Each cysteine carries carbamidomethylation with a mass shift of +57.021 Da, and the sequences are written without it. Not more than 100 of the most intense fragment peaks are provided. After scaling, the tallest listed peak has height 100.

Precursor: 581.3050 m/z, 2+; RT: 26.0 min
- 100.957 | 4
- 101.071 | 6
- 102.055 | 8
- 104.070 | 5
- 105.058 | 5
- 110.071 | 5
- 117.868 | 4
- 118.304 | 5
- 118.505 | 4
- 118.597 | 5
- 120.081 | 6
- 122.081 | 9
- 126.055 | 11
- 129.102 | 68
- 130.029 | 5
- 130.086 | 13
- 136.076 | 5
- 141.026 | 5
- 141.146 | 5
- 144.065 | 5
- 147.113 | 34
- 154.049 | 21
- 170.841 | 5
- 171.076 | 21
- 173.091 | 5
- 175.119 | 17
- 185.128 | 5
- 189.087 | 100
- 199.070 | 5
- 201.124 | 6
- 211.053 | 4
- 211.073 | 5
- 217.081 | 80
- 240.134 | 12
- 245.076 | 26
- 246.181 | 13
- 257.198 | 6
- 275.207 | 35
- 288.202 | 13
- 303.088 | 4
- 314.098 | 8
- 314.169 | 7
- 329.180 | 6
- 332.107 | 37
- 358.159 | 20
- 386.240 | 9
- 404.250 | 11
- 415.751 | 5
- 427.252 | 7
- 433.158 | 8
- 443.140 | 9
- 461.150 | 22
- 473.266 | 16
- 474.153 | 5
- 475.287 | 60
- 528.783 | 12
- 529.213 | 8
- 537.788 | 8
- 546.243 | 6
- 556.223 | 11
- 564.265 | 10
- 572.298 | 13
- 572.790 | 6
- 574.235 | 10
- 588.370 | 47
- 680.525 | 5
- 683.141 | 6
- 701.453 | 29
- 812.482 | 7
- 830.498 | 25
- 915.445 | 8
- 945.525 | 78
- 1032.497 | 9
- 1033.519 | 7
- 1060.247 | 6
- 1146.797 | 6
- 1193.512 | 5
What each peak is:
m/z 102.06: Imm-E
m/z 129.10: y(1)-H2O
m/z 130.09: y(1)-NH3
m/z 147.11: y(1)
m/z 185.13: IA internal
m/z 189.09: a(2)
m/z 199.07: b(2)-H2O
m/z 217.08: b(2)
m/z 245.08: ED internal
m/z 257.20: y(2)-H2O
m/z 275.21: y(2)
m/z 314.10: b(3)-H2O
m/z 314.17: IAE internal
m/z 329.18: AEK internal
m/z 332.11: b(3)
m/z 358.16: DEL internal
m/z 386.24: y(3)-H2O
m/z 404.25: y(3)
m/z 415.75: y(7)++
m/z 427.25: ELIA internal
m/z 433.16: a(4)
m/z 443.14: b(4)-H2O
m/z 461.15: b(4)
m/z 473.27: y(8)++
m/z 475.29: y(4)
m/z 528.78: y(9)-H2O++
m/z 537.79: y(9)++
m/z 546.24: a(5)
m/z 556.22: b(5)-H2O
m/z 572.30: precursor-H2O++
m/z 572.79: precursor-NH3++
m/z 574.24: b(5)
m/z 588.37: y(5)
m/z 701.45: y(6)
m/z 812.48: y(7)-H2O
m/z 830.50: y(7)
m/z 945.53: y(8)
Putative IDs: {"SEDELIAEKK": "99%"}
Calculated mass: 1160.5925 Da
Precursor error: +2.5 ppm
Bonds covered: 9 of 9
Protein's organism: Marchantia polymorpha

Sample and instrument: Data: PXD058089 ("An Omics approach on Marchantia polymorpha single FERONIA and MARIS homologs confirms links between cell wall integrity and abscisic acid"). The origin of the sample is Marchantia polymorpha. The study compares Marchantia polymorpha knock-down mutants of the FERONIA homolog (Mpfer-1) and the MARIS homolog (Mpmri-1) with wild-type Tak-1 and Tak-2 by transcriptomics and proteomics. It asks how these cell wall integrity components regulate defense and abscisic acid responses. The sample: run type: fraction series; material: thallus with rhizoids; pooled conditions: Tak-1, Tak-2, Mpfer-1, Mpmri-1; extract: strong cation exchange fractionation; fraction: SCX fraction 6. Proteins were cut into peptides with trypsin. Setup: Q Exactive Plus, HCD.